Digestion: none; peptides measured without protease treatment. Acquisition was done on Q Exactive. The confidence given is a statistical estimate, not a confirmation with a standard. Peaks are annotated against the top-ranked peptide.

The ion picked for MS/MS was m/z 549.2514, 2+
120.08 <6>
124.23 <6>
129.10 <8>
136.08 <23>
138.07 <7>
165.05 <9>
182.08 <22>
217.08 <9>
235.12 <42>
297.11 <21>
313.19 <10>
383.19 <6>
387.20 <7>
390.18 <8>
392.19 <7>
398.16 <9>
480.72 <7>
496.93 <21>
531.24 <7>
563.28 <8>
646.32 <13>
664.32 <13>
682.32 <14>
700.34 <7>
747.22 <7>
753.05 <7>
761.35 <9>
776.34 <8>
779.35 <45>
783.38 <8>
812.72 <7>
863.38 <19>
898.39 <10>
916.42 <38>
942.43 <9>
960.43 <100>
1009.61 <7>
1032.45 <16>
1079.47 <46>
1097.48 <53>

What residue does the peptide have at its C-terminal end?
Tyrosine, symbol Y.

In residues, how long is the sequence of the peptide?
Residues: 9.

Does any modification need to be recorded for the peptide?
Modifications to report: none.

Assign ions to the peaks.
ion	m/z
y1 +Y	182.08
y2 +D	297.11
y3 +T	398.16
y6 +KSY	776.34
y7 +S	863.38
y8 +P	960.43
y8 2+	480.72
b2 +HP	235.12
b6	700.34
b8 +TD	916.42
y8-H2O	942.43
b6-H2O	682.32
b7-H2O	783.38
b7-H2O 2+	392.19
b8-H2O	898.39
int. TD	217.08
int. PSK	313.19
int. PSKSY	563.28
Imm-Y	136.08

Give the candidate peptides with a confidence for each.
HPSKSYTDY (0.99)

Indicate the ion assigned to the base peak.
m/z 960.43 is labelled y8, which refers to the last 8 residues (PSKSYTDY), charge 1+.

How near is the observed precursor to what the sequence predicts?
From the calculated m/z, 549.2485, an error of +5.2 ppm follows.

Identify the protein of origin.
1,4-alpha-glucan-branching enzyme (GBE1, Q04446), residues 628 to 636.

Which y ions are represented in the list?
y1, y2, y3, y6, y7 and y8.